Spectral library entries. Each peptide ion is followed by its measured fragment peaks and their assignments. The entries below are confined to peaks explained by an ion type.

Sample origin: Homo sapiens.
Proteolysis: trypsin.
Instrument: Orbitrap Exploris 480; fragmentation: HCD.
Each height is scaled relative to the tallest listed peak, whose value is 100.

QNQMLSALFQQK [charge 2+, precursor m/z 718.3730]
-----
(354.1414,100) "b3-NH3"
(821.4525,92) "y7"
(934.5368,57) "y8"
(120.0812,54) "imm. F"
(129.1026,51) "y1-H2O"
(550.2996,49) "y4"
(1065.5778,40) "y9"
(147.1133,35) "y1"
(226.0830,34) "b2-NH3"
(243.1097,34) "b2"
(709.3666,29) "precursor-H2O++"
(734.4203,28) "y6"
(663.3855,28) "y5"
(201.1241,26) "LS internal"
(371.1682,24) "b3"
(258.1457,19) "y2-NH3"
(1193.6398,19) "y10"
(485.1814,18) "b4-NH3"
(386.2024,18) "y3-NH3"
(130.0866,17) "y1-NH3"
(385.2202,16) "y3-H2O"
(225.0993,16) "b2-H2O"
(1176.6099,15) "y10-NH3"
(403.2311,15) "y3"
(868.4402,15) "b8-H2O"
(275.1721,15) "y2"
(276.1355,14) "FQ internal"
(353.1570,12) "b3-H2O"
(173.1291,12) "LS-CO internal"
(1015.5042,12) "b9-H2O"
(272.1611,10) "LSA internal"
(257.1616,10) "y2-H2O"
(183.1132,9) "LS-H2O internal"
-----
Estimated confidence: firm, 99%

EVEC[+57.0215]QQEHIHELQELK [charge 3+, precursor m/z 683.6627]
-----
(201.1237,100) "a2"
(129.1025,47) "y1-H2O"
(910.9338,38) "y14++"
(896.4846,33) "y7"
(147.1131,30) "y1"
(260.1974,28) "y2"
(846.4114,28) "y13++"
(211.1082,25) "b2-H2O"
(757.8885,24) "y12-NH3++"
(133.0434,22) "imm. C(cam)"
(229.1186,21) "b2"
(901.9302,18) "y14-H2O++"
(130.0866,18) "y1-NH3"
(693.8577,16) "y11-NH3++"
(630.3848,14) "y5"
(1146.6261,13) "y9"
(759.4315,11) "y6"
(573.8172,11) "y9++"
(1009.5728,10) "y8"
(702.3674,9) "y11++"
(837.8923,9) "y13-NH3++"
(258.1089,9) "QE internal"
(371.1919,9) "ELQ internal"
(564.6099,8) "y13+++"
(353.1807,7) "ELQ-H2O internal"
(757.3905,7) "y12-H2O++"
(517.2996,7) "y4"
(289.0968,7) "C[+57.0215]Q internal"
(638.3361,7) "y10++"
-----
Estimated confidence: firm, 99%

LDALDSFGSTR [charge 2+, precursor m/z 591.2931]
-----
(769.3477,100) "y7"
(229.1187,64) "b2"
(654.3208,52) "y6"
(300.1559,46) "b3"
(953.4694,43) "y9"
(882.4322,38) "y8"
(1068.4962,35) "y10"
(201.1238,22) "a2"
(157.1338,17) "AL-CO internal"
(420.2206,16) "y4"
(567.2888,15) "y5"
(120.0810,11) "imm. F"
(175.1193,9) "y1"
(185.1289,7) "AL internal"
(751.3368,6) "y7-H2O"
(187.0717,4) "DA internal"
(935.4548,3) "y9-H2O"
(415.1826,3) "DALD internal"
(752.3280,3) "y7-NH3"
(363.1989,3) "y3"
-----
Estimated confidence: firm, 99%

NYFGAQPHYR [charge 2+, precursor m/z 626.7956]
-----
(975.4801,100) "y8"
(828.4120,90) "y7"
(250.1189,85) "a2"
(572.2943,58) "y4"
(136.0759,46) "imm. Y"
(175.1193,37) "y1"
(120.0810,27) "imm. F"
(278.1141,20) "b2"
(700.3530,13) "y5"
(771.3904,13) "y6"
(425.1812,10) "b3"
(811.3802,9) "y7-NH3"
(958.4553,9) "y8-NH3"
(555.2667,8) "y4-NH3"
(488.2448,7) "y8++"
-----
Estimated confidence: firm, 99%